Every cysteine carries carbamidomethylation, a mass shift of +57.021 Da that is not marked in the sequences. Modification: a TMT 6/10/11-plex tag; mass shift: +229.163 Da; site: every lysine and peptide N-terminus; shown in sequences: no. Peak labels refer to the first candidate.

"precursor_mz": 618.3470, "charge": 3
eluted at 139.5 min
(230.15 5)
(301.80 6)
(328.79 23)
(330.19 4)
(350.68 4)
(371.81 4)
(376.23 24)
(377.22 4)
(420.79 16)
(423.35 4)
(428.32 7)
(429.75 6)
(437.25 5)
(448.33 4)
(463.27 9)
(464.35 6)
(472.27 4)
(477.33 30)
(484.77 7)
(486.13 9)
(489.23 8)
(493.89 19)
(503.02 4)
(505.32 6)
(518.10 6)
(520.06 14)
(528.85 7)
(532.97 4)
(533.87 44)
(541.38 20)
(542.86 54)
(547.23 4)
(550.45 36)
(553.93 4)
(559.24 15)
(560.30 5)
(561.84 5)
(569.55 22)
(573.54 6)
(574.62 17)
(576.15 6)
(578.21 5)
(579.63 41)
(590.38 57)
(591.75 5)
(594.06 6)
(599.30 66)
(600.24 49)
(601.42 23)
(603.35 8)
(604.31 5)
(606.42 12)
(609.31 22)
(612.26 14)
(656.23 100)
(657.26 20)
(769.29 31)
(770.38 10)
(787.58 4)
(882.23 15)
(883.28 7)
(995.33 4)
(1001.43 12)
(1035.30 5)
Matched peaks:
mz,ion
301.80,b(3)-H3PO4²⁺
328.79,y(6)²⁺
330.19,b(4)-H3PO4²⁺
350.68,b(3)²⁺
376.23,y(7)-H2O²⁺
429.75,b(5)²⁺
437.25,b(6)-H3PO4²⁺
486.13,b(6)²⁺
493.89,b(7)-H3PO4²⁺
505.32,a(2)
533.87,b(7)-H2O²⁺
542.86,b(7)²⁺
550.45,b(8)-H3PO4²⁺
559.24,y(5)
560.30,y(5) isotope
590.38,b(8)-H2O²⁺
599.30,b(8)²⁺
656.23,y(6)
657.26,y(6) isotope
769.29,y(7)
770.38,y(7) isotope
882.23,y(8)
883.28,y(8) isotope
Candidate: RFS[Phospho]GTLLLPPLSSR (fairly high, 95%)
Modified residues: phosphorylation on S3; Elemental formula: C78[13C]4H139N21[15N]O24P; Precursor error: +0.9 ppm; Intensity explained: 56%; Bond coverage: 6 of 13; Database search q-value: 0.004; Species: Mus musculus; Precursor neutral mass: 1852.019 Da; Residues whose order the peaks leave open: R1-S3, G4-T5, P10-R14

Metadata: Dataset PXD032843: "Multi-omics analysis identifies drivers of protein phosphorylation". Species: Mus musculus. Urea lysis, reduction/alkylation, Lys-C/trypsin digestion, TMT16plex (heart, kidney) or TMT11plex (liver) labelling with pooled reference channel, Fe-NTA phosphopeptide enrichment; nanoLC on Orbitrap Eclipse/Lumos, SPS-MS3, FAIMS. Conditions of this sample: strain: Collaborative Cross strains (mixed in multiplex); material: liver; treatment: fasted 6 hours; extract: Fe-NTA phosphopeptide enrichment; multiplexed samples: male and female mice of 58 Collaborative Cross strains plus pooled reference. Proteolysis: trypsin. Fragmentation technique: CID. Expect fragment mass errors of up to 0.5 m/z.